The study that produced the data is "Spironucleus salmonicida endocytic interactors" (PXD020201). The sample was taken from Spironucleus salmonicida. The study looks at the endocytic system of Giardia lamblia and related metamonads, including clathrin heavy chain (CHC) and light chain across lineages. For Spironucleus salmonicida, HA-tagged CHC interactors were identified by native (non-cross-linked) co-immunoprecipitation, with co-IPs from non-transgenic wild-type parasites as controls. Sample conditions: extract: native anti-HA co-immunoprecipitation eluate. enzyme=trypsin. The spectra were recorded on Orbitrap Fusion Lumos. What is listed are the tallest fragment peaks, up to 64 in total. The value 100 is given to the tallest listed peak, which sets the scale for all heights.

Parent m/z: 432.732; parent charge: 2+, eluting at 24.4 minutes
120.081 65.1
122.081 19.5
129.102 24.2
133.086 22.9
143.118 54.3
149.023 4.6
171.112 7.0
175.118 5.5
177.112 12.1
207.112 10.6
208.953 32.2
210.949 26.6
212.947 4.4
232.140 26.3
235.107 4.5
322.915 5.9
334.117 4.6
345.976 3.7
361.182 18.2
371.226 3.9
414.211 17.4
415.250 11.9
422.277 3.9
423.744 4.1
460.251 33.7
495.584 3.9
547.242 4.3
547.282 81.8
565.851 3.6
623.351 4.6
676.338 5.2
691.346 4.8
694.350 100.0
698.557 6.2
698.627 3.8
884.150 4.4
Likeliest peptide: GIFSVEGR - 0.99
PTMs: none | Calculated mass: 863.4501 Da | Matched intensity: 63% | Neutral mass: 863.449 Da
Identified fragments: immonium F = 120.081 | a2 = 143.118 | b2 = 171.112 | y1 = 175.118 | int(FS-CO) = 207.112 | y2 = 232.140 | int(FS) = 235.107 | y3 = 361.182 | y4 = 460.251 | y5 = 547.282 | y6-H2O = 676.338 | y6 = 694.350